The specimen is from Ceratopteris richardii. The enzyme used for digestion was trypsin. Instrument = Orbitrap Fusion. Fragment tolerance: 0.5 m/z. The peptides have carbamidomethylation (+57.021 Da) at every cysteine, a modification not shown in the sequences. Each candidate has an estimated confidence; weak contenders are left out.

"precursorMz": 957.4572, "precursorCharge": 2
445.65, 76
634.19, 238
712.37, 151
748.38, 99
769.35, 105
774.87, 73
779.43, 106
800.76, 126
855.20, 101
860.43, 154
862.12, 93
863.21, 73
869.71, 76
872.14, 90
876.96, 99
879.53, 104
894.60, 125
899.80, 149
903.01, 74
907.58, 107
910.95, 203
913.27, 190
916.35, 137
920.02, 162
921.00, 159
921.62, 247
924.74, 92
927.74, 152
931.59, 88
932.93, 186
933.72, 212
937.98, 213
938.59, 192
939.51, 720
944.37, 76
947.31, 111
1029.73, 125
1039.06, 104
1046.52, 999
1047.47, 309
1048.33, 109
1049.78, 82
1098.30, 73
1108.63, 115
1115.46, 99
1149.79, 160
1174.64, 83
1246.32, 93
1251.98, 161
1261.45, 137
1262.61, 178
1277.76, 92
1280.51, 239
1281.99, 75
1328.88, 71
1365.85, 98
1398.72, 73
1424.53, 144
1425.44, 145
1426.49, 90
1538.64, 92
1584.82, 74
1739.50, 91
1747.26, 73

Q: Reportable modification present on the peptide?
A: No, nothing to report.

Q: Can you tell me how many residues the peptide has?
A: 16 residues long.

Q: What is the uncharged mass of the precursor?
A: 1912.900 Da, the result of (m/z minus 1.00728) times 2.

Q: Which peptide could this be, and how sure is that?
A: DNFIYSKPSIDMQAER
Match confidence: 0.99

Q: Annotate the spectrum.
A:
m/z 634.19: y5
m/z 712.37: a6
m/z 769.35: y13++
m/z 862.12: y7
m/z 899.80: y15++
m/z 947.31: b8-H2O
m/z 1046.52: y9
m/z 1047.47: y9 M+1
m/z 1174.64: y10
m/z 1261.45: y11
m/z 1262.61: b11-H2O
m/z 1280.51: b11
m/z 1424.53: y12
m/z 1425.44: y12 M+1

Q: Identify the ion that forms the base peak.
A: m/z 1046.52 represents y9, namely the last 9 residues (PSIDMQAER), charge 1+.

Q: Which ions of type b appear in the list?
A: b11.

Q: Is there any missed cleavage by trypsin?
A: No.